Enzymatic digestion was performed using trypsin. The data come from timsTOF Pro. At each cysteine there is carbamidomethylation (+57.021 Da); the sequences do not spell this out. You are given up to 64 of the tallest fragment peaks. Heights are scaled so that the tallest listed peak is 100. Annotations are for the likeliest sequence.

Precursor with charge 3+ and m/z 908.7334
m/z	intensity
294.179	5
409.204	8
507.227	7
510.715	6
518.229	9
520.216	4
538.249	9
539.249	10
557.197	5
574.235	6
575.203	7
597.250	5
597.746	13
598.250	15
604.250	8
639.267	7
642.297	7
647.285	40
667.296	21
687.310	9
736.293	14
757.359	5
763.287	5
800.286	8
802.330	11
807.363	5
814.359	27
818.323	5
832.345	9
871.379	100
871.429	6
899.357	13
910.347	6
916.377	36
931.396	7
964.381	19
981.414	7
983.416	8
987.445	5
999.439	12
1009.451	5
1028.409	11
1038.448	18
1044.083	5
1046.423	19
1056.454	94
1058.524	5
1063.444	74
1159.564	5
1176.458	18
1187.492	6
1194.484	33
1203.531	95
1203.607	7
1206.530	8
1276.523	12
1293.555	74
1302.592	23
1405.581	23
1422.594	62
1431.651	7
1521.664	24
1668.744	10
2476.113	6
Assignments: [(294.18, "y2"), (409.20, "y3"), (538.25, "y4"), (667.30, "y5"), (814.36, "y6"), (871.38, "y7"), (999.44, "y8"), (1056.45, "y9"), (1203.53, "y10"), (1302.59, "y11"), (1431.65, "y12"), (687.31, "b6"), (802.33, "b7"), (916.38, "b8"), (1063.44, "b9"), (1194.48, "b10"), (1293.56, "b11"), (1422.59, "b12"), (1521.66, "b13"), (1668.74, "b14"), (1038.45, "y9-18"), (520.22, "y9-17^2"), (557.20, "b5-17"), (899.36, "b8-17"), (1046.42, "b9-17"), (1276.52, "b11-17"), (1405.58, "b12-17"), (507.23, "int(FMVE)")]
Top hit: VMNNDLDNFMVEVFGQGFEEDFK (0.99)
Mods: none
Chemical formula: C121H174N28O40S2
Theoretical neutral mass: 2723.1884 Da
Share of listed intensity explained: 73%
Bonds covered: 16 of 22
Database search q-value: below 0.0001
Residues the ladder does not order: V1-L6, F22-K23